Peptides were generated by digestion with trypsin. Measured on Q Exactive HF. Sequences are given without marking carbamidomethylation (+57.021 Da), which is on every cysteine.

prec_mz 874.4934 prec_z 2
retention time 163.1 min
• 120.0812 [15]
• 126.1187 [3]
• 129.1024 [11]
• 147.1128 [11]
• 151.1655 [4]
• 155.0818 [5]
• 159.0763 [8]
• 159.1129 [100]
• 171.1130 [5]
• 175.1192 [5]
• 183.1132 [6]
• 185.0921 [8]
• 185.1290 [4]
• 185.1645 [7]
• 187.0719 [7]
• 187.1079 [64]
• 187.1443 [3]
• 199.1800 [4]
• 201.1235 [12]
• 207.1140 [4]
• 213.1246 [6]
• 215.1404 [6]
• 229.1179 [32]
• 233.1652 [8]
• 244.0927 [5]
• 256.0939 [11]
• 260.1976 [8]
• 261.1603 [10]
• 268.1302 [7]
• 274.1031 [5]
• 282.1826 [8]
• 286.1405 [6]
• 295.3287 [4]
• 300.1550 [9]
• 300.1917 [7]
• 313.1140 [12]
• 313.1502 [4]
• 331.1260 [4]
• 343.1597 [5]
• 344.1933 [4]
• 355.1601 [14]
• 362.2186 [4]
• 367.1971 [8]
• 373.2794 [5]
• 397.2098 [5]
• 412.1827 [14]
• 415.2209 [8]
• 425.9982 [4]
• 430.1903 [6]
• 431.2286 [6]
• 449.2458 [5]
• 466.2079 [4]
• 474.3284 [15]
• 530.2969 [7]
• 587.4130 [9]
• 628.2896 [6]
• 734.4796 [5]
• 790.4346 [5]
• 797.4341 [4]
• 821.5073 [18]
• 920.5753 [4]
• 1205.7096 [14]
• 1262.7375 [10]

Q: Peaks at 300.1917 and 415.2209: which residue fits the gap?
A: Measured gap 115.0292 versus residue mass 115.0269: a match to aspartate (D).

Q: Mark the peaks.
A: immonium F 120.0812, y1-H2O 129.1024, y1 147.1128, GP internal 155.0818, DA-CO internal 159.0763, a2 159.1129, TV-H2O internal 183.1132, PS internal 185.0921, DA internal 187.0719, b2 187.1079, LT-CO internal 187.1443, TV internal 201.1235, LT internal 215.1404, ID internal 229.1179, FL-CO internal 233.1652, DAG internal 244.0927, y2 260.1976, FL internal 261.1603, PST-H2O internal 268.1302, b3-H2O 282.1826, PST internal 286.1405, IDA internal 300.1550, b3 300.1917, AGPS internal 313.1502, GPST internal 343.1597, y3 373.2794, b4-H2O 397.2098, b4 415.2209, y4 474.3284, y5 587.4130, y6 734.4796, y7 821.5073, y8 920.5753, y11 1205.7096, y12 1262.7375

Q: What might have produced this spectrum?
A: SVIDAGPSTVSFLTLLK (very high)

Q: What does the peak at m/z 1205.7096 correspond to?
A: The signal at m/z 1205.7096 corresponds to y11, namely the last 11 residues (PSTVSFLTLLK), charge 1+.

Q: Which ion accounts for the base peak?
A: At m/z 159.1129 the ion is a2, which denotes the first 2 residues (SV), charge 1+, minus CO.

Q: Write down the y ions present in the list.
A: y1, y2, y3, y4, y5, y6, y7, y8, y11 and y12.

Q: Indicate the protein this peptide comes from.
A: Bcr/CflA family efflux transporter (PMI1401, B4EWN1, Proteus mirabilis), residues 195 to 211.